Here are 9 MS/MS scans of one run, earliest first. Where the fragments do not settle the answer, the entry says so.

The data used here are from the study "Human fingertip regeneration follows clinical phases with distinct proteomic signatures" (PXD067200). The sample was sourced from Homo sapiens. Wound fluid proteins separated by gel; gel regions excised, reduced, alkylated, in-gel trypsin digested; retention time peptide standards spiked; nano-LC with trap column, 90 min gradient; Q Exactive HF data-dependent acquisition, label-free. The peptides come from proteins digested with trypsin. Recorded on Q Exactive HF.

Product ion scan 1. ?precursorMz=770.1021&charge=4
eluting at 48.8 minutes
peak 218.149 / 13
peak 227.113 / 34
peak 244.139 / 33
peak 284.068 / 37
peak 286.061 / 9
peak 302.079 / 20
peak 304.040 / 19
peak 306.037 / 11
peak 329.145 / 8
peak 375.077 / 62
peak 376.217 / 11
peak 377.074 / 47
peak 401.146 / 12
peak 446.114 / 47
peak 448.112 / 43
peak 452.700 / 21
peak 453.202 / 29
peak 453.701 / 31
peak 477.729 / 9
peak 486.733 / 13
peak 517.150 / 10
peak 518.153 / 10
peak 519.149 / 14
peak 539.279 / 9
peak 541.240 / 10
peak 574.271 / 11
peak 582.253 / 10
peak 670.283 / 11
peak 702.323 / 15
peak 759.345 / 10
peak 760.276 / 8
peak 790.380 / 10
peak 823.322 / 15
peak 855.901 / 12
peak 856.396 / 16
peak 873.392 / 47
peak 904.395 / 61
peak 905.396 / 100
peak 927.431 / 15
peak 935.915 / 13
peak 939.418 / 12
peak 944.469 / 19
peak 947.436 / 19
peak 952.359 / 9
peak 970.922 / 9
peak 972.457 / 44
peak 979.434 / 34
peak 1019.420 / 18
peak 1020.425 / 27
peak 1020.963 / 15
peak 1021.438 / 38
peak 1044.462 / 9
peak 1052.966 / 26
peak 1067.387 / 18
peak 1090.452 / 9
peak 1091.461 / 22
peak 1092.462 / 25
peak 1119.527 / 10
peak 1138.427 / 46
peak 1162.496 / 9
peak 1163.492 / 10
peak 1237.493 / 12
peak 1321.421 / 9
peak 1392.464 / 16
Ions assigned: 376.217 y3+, 539.279 y4+, 790.380 y6+, 927.431 y7+, 855.901 y14++, 935.915 y15++, 979.434 y16++, 1052.966 y17++, 244.139 b2+, 574.271 b4+, 1019.420 b17++, 947.436 y16-CH4SO++, 970.922 y16-NH3++, 1020.963 y17-CH4SO++, 227.113 b2-NH3+, 856.396 y14++ isotope
Match: SRW[+15.9949]QEGNVFSC[+57.0215]SVM[+15.9949]HEALHNHYTQK (0.35)
Observed mass: 3076.379 Da

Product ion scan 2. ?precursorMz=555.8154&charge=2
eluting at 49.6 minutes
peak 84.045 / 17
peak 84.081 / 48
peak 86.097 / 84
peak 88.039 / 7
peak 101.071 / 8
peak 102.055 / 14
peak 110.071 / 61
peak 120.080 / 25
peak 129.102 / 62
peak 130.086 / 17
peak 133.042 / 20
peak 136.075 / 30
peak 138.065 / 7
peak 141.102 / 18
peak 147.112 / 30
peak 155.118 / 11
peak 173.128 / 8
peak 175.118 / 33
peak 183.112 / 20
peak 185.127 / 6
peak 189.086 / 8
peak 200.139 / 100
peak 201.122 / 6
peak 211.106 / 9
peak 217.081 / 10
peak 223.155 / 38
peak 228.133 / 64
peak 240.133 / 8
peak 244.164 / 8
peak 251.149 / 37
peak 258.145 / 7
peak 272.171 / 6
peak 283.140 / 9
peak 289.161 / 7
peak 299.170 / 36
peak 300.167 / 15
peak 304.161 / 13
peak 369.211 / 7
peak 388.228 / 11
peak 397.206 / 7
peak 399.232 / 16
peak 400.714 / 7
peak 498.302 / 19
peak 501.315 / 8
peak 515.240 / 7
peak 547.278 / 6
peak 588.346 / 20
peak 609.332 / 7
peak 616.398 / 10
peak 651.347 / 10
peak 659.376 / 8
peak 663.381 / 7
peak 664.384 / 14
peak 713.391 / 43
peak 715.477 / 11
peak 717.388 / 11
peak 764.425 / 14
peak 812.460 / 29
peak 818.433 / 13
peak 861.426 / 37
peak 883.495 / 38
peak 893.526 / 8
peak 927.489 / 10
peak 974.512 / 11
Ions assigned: 147.112 y1+, 300.167 y2+, 399.232 y3+, 498.302 y4+, 713.391 y6+, 812.460 y7+, 883.495 y8+, 228.133 b2+, 299.170 b3+, 129.102 y1-H2O+, 130.086 y1-NH3+, 283.140 y2-NH3+, 609.332 y5-NH3+, 211.106 b2-NH3+, 200.139 a2+, 185.127 internal-LA, 240.133 internal-AVS-H2O, 258.145 internal-AVS, 84.045 Q-NH3 immonium, 84.081 K-NH3 immonium, 86.097 L/I immonium, 101.071 Q immonium, 110.071 H immonium
Match: NLAVSQVVH[+15.9949]K (0.90)
Calculated mass: 1109.6193 Da | Precursor mass error: -2.8 ppm | Cleavages seen: 7 of 9 | Observed mass: 1109.616 Da

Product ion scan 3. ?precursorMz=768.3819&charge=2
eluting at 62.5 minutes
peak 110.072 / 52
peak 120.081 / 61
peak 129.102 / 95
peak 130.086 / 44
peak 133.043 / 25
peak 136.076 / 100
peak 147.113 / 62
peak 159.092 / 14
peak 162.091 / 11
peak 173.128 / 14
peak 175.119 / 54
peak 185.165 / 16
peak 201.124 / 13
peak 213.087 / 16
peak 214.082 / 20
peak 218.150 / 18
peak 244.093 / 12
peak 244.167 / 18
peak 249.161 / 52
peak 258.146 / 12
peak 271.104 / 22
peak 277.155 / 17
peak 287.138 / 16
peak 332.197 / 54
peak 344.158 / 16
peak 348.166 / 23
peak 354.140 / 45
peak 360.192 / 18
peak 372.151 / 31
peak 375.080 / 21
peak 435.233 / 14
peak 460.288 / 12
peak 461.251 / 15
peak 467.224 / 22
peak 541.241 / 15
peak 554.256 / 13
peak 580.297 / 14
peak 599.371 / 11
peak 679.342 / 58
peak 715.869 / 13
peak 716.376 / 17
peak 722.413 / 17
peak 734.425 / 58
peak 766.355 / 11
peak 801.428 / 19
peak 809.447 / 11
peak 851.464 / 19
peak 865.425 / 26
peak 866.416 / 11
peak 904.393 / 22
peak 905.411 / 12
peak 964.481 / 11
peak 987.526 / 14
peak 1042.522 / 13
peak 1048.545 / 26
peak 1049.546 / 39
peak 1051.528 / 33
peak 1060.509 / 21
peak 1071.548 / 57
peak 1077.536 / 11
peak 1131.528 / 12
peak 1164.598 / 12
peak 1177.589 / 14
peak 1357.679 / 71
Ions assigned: 147.113 y1+, 218.150 y2+, 766.355 y6+, 865.425 y7+, 1051.528 y9+, 1164.598 y10+, 214.082 b2+, 271.104 b3+, 372.151 b4+, 129.102 y1-H2O+, 130.086 y1-NH3+, 201.124 y2-NH3+, 801.428 y7-CH4SO+, 987.526 y9-CH4SO+, 354.140 b4-H2O+, 467.224 b5-H2O+, 554.256 b6-H2O+, 344.158 a4+, 110.072 H immonium, 136.076 Y immonium
Match: [+27.9949]-GQGTLSVVTM[+15.9949]YHAK (0.85)
Calculated mass: 1534.7450 Da | Precursor mass error: +2.8 ppm | Cleavages seen: 8 of 13 | Observed mass: 1534.749 Da

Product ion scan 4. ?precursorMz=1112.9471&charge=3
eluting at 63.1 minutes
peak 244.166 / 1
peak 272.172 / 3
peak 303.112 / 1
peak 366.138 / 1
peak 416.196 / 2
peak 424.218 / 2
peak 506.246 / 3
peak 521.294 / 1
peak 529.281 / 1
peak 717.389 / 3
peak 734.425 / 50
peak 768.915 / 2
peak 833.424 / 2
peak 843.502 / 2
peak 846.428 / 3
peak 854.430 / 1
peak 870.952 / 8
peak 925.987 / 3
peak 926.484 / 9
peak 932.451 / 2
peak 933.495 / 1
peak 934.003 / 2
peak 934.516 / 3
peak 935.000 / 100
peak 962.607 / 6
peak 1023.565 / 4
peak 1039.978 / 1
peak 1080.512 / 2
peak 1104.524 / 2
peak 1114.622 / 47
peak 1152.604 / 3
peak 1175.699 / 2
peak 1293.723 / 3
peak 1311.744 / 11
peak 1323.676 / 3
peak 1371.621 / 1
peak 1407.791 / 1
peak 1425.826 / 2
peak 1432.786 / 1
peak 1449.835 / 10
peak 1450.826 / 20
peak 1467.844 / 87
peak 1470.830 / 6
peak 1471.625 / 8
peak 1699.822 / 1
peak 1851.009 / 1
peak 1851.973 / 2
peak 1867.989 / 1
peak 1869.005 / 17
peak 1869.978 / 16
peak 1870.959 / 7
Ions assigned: no assignments
Match: unidentified
Observed mass: 3335.819 Da

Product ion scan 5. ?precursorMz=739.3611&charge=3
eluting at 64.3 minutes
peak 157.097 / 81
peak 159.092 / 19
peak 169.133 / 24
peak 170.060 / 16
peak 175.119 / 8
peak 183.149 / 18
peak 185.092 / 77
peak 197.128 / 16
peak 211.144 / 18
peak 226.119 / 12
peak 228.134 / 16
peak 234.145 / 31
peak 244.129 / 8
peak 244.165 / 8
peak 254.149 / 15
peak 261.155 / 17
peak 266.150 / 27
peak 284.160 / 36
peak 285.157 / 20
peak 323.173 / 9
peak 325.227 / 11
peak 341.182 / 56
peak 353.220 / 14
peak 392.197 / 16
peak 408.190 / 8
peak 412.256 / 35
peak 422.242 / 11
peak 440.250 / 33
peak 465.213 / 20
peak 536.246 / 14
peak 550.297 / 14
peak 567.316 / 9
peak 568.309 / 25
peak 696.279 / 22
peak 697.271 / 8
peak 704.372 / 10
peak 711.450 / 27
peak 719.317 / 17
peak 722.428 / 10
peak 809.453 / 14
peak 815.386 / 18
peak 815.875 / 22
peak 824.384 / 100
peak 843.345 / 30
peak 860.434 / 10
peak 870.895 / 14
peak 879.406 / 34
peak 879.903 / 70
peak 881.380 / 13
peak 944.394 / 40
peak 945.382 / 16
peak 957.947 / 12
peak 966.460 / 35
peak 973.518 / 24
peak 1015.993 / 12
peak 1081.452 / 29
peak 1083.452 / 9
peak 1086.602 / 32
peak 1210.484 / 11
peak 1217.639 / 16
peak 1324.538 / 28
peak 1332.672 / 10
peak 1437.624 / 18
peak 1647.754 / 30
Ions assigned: no assignments
Match: unknown
Observed mass: 2215.061 Da

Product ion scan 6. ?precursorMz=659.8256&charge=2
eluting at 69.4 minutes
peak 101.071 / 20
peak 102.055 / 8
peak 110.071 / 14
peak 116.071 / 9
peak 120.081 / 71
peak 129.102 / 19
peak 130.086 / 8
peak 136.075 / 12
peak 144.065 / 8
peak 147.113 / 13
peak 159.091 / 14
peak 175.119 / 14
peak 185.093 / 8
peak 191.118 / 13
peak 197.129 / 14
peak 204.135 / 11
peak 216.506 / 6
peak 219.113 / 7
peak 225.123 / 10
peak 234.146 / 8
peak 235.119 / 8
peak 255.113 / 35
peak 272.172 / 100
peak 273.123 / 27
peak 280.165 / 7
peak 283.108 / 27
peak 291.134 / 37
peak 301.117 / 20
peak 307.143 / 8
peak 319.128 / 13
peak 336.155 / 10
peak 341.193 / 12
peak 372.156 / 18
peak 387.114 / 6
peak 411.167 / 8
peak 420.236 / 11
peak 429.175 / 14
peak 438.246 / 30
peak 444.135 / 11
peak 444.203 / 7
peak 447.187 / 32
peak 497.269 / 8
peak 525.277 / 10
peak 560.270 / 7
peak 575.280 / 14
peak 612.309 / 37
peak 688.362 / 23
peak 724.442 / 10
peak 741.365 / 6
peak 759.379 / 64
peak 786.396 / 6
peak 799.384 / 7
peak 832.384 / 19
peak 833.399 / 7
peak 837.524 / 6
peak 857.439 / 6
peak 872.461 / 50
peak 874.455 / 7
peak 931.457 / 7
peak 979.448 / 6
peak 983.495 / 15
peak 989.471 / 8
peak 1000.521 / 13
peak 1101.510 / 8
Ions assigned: 147.113 y1+, 204.135 y2+, 341.193 y3+, 438.246 y4+, 525.277 y5+, 612.309 y6+, 759.379 y7+, 872.461 y8+, 1000.521 y9+, 319.128 b2+, 447.187 b3+, 560.270 b4+, 129.102 y1-H2O+, 130.086 y1-NH3+, 420.236 y4-H2O+, 741.365 y7-H2O+, 983.495 y9-NH3+, 301.117 b2-H2O+, 429.175 b3-H2O+, 144.065 a1+, 291.134 a2+, 185.093 internal-SP, 235.119 internal-PH, 101.071 Q immonium, 102.055 E immonium, 110.071 H immonium, 120.081 F immonium
Match: [+42.0106]-EFQLFSSPHGK (0.80)
Observed mass: 1317.637 Da

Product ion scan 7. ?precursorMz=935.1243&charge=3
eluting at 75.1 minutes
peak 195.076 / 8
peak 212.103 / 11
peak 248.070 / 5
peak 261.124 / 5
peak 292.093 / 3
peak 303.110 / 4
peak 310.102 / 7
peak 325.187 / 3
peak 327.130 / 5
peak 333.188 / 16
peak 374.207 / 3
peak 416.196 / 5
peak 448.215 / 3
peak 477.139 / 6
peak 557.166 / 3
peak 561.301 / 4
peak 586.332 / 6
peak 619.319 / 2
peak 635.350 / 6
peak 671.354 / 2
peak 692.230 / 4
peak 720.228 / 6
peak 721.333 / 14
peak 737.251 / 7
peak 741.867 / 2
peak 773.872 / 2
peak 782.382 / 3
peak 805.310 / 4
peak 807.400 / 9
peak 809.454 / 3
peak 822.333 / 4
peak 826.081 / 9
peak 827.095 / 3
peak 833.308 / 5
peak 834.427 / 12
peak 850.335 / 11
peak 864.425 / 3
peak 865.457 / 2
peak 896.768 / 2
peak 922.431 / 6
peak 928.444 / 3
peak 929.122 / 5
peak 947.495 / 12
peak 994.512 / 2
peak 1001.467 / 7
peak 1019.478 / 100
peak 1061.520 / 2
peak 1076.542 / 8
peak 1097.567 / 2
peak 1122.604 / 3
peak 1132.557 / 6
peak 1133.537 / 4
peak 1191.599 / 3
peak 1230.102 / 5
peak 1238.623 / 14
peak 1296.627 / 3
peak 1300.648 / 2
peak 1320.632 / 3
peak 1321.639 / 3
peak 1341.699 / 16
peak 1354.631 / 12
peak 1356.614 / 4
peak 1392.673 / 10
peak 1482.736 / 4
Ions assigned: 333.188 y3+, 448.215 y4+, 561.301 y5+, 721.333 y6+, 834.427 y7+, 947.495 y8+, 1076.542 y9+, 1354.631 y11+, 1482.736 y12+, 741.867 y12++, 1097.567 y18++, 1296.627 y21++, 212.103 b2+, 327.130 b3+, 1321.639 b11+, 864.425 b14++, 195.076 b2-NH3+, 310.102 b3-NH3+, 929.122 prec-H2O+++
Match: NPDPWAK[+42.0470]NLNEKDYELLC[+57.0215]LDGTR (0.70)
Observed mass: 2802.351 Da

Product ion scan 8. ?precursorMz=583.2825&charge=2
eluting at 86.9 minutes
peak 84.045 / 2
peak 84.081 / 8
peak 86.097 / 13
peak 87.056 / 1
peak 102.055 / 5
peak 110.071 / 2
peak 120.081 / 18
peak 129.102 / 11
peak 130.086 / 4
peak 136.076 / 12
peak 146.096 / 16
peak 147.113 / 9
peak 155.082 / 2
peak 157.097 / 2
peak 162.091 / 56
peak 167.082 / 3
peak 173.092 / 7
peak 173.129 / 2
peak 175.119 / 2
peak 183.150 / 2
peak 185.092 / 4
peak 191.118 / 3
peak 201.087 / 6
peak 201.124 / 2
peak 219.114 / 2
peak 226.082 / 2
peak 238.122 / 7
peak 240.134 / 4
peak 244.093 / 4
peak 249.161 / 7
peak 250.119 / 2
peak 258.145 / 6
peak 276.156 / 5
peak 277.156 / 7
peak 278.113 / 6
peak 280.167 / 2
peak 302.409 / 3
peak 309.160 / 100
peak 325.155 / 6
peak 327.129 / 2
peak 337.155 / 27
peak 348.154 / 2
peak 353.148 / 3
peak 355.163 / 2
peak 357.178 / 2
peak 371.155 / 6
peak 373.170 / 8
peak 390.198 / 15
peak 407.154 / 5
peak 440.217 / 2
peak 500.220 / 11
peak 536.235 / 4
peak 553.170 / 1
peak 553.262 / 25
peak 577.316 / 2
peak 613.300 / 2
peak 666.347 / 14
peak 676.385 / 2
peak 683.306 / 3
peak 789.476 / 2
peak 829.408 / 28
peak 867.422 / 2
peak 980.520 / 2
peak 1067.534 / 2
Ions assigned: 147.113 y1+, 276.156 y2+, 390.198 y3+, 553.262 y4+, 666.347 y5+, 829.408 y6+, 337.155 b2+, 500.220 b3+, 613.300 b4+, 129.102 y1-H2O+, 130.086 y1-NH3+, 258.145 y2-H2O+, 373.170 y3-NH3+, 536.235 y4-NH3+, 146.096 a1+, 309.160 a2+, 226.082 internal-NE-H2O, 244.093 internal-NE, 249.161 internal-YI-CO, 250.119 internal-YN-CO, 277.156 internal-YI, 278.113 internal-YN, 407.154 internal-YNE, 440.217 internal-YYI, 84.045 E-H2O immonium, 84.081 K-NH3 immonium, 86.097 L/I immonium, 87.056 N immonium, 102.055 E immonium, 120.081 F immonium, 136.076 Y immonium
Match: [+26.0157]-FYYIYNEK (0.85)
Calculated mass: 1164.5492 Da | Precursor mass error: +1.1 ppm | Cleavages seen: 6 of 7 | Observed mass: 1164.550 Da

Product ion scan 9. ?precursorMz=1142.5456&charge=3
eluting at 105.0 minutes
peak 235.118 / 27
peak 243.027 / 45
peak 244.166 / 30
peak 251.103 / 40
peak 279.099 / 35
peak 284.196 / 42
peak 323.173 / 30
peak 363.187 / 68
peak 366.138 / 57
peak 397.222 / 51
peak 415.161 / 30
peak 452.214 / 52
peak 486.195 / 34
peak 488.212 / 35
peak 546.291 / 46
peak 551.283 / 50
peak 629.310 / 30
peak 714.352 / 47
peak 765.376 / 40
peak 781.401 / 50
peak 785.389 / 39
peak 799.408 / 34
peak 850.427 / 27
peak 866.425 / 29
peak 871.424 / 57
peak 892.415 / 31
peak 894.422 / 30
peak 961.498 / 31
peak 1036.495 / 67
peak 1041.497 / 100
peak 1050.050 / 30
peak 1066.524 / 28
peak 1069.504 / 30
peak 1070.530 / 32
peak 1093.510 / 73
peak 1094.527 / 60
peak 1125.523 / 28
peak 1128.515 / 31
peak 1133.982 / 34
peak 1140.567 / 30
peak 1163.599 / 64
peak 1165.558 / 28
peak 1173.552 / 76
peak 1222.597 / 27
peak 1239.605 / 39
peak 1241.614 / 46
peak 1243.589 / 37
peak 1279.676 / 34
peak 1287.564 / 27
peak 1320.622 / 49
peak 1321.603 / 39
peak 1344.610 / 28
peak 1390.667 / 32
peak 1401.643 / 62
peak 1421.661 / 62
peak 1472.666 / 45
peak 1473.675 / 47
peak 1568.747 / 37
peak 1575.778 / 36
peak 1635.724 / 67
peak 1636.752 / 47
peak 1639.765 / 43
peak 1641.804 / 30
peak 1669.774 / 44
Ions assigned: 765.376 y6+, 894.422 y7+, 1041.497 y8+, 1241.614 y10+, 1401.643 y11+, 1472.666 y12+, 1635.724 y13+, 1093.510 y18++, 799.408 b7+, 1421.661 y24-NH3++, 781.401 b7-H2O+, 1094.527 b10-H2O+, 1222.597 b11-H2O+, 1320.622 b12-NH3+, 323.173 internal-QPP, 397.222 internal-PWI, 452.214 internal-PPQE, 551.283 internal-PPQEV, 629.310 internal-PWIMT, 1473.675 y12+ isotope
Match: VAPWIMTPN[+0.9840]TQPPQEVYAC[+57.0215]SIFENEDFLK (0.45); else VAPWIMTPNTQPPQEVYAC[+57.0215]SIFENEDFLK with an M+1 precursor (0.40)
The 1 Da shift has two readings: isotope or deamidation.
Observed mass: 3424.615 Da